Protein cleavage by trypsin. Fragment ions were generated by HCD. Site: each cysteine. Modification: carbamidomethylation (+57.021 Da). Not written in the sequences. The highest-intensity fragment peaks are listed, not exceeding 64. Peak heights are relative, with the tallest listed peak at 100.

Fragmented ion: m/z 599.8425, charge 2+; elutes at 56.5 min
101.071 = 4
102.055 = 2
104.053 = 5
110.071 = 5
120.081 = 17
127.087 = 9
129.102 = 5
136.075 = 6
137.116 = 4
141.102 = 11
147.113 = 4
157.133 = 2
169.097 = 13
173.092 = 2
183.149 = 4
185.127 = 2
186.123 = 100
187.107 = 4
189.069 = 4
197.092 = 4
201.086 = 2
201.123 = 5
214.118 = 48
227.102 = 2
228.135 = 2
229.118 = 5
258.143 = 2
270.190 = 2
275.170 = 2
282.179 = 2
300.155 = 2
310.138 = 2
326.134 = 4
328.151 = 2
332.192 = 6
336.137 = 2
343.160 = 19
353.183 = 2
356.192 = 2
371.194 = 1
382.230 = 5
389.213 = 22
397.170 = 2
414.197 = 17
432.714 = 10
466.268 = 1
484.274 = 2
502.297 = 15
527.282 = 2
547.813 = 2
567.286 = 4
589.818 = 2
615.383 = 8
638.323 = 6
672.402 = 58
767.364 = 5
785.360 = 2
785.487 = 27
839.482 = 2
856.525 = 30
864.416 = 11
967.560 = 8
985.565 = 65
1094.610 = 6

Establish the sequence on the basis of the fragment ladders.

The neutral mass is 1197.670 Da for the 2+ precursor at m/z 599.8425.

y series, C-terminal end first, starting from the mass of water plus a proton (19.018):
y1 147.113: +128.095 = K
y2 275.170: +128.057 = Q
y3 332.192: +57.022 = G
y4 389.213: +57.021 = G
y5 502.297: +113.084 = L/I
y6 615.383: +113.086 = L/I
y7 672.402: +57.019 = G
y8 785.487: +113.085 = L/I
y9 856.525: +71.038 = A
y10 985.565: +129.040 = E
From the last y ion to the whole peptide (MH+): 213.11 = perhaps G + R, or N + V (order unknown)

b ions, from the N-terminus, starting at a proton (1.007):
b2 214.118: +213.111 = perhaps G + R, or N + V (order unknown)
b3 343.160: +129.042 = E
b4 414.197: +71.037 = A
b5 527.282: +113.085 = L/I

So far the sequence reads <213.111>EALGLLGGQK, with masses in place of the unread parts. Any L could be I.

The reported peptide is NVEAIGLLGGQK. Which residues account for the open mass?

213.111: NV, 213.111 by calculation
The whole peptide comes to 1197.672 Da, against 1197.670 measured.

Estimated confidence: near certain
Identified fragments:
* 186.12 = a2+
* 985.57 = y10+
* 672.40 = y7+
* 214.12 = b2+
* 856.53 = y9+
* 785.49 = y8+
* 389.21 = y4+
* 343.16 = b3+
* 414.20 = b4+
* 502.30 = y5+
* 967.56 = y10-H2O+
* 615.38 = y6+
* 332.19 = y3+
* 201.12 = int VE-CO
* 229.12 = int VE
* 129.10 = y1-H2O+
* 197.09 = b2-NH3+
* 147.11 = y1+
* 326.13 = b3-NH3+
* 101.07 = Imm-Q
* 201.09 = int EA
* 527.28 = b5+
* 102.06 = Imm-E
* 397.17 = b4-NH3+
* 258.14 = y2-NH3+
* 275.17 = y2+
* 300.16 = int VEA
* 185.13 = int AI
* 173.09 = int EA-CO
* 157.13 = int AI-CO
* 356.19 = int LGGQ
* 228.14 = int LGG
* 371.19 = int EAIG